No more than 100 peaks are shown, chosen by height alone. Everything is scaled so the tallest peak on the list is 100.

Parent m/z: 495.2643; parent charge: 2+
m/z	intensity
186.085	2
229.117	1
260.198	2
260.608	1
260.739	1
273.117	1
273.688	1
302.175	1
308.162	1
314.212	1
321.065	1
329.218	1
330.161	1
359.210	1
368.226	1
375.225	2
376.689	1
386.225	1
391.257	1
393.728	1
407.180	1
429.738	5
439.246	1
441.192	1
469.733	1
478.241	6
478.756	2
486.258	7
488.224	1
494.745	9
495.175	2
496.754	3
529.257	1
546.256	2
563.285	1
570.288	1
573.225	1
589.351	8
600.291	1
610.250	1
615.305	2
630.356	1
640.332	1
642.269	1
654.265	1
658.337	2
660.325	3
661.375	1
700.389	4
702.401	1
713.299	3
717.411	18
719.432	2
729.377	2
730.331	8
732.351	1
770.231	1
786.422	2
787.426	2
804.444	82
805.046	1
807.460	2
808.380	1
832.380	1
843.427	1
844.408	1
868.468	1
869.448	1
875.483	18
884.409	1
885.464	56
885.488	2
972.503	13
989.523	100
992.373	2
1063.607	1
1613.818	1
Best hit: NASQK(hib)DIK
Estimated probability: 0.90
Formula: C41H72N12O16
Theoretical neutral mass: 988.5189 Da
Precursor mass error: -4.9 ppm
Cleavages seen: 7 of 7
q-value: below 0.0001
Order not shown by the fragments: none
Ions assigned:
989.52	parent
804.44	y6
875.48	y7
717.41	y5
589.35	y4
730.33	b6
486.26	parent-18(2+)
429.74	y7-17(2+)
700.39	y5-17
713.30	b6-17
787.43	y6-17
186.09	b2
615.31	b5
260.20	y2
375.23	y3
786.42	y6-18
359.21	y5(2+)
393.73	y6-18(2+)
229.12	internal-DI
843.43	b7
273.12	b3
308.16	b5(2+)

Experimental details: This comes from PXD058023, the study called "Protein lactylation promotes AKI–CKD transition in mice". Species of origin: Mus musculus. Conditions of this sample: material: kidney. Digestion: trypsin. The peptides were measured on timsTOF Pro. Fragment peaks have been charge-reduced to 1+ wherever their charge could be determined.